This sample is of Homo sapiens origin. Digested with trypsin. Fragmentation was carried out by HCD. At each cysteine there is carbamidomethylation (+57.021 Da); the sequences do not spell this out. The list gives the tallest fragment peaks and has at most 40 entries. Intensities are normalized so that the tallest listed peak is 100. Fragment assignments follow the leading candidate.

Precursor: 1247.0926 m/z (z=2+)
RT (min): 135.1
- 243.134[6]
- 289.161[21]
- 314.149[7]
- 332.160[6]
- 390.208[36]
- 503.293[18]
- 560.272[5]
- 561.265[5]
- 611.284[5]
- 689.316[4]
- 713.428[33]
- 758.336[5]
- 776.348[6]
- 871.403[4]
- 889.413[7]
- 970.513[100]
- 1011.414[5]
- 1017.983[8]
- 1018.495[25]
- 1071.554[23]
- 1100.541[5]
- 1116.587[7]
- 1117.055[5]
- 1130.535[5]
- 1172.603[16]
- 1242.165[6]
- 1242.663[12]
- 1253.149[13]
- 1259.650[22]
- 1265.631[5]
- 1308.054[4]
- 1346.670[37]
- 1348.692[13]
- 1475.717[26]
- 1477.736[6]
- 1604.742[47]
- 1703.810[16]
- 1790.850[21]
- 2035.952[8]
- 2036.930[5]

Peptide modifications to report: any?
No.

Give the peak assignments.
289.161 y3 +GGR, 390.208 y4 +T, 503.293 y5 +L, 713.428 y7 +PL, 970.513 y9 +PC, 1071.554 y10 +T, 1172.603 y11 +T, 1259.650 y12 +S, 1346.670 y13 +S, 1475.717 y14 +E, 1604.742 y15 +E, 1703.810 y16 +V, 1790.850 y17 +S, 1017.983 y19^2 +PF, 243.134 b2 +IE, 889.413 b8, 871.403 b8-18, 314.149 int. SPF-18, 332.160 int. SPF, 560.272 int. PFSVE, 689.316 int. PFSVEE

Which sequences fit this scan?
IEESPFSVEESSTTPCPLLTGGR
Chance of being right: 99%
Other possibilities: none in contention

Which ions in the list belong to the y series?
y3, y4, y5, y7, y9, y10, y11, y12, y13, y14, y15, y16, y17 and y19.

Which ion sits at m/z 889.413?
The ion b8 gives the peak at m/z 889.413; it corresponds to the first 8 residues (IEESPFSV), charge 1+.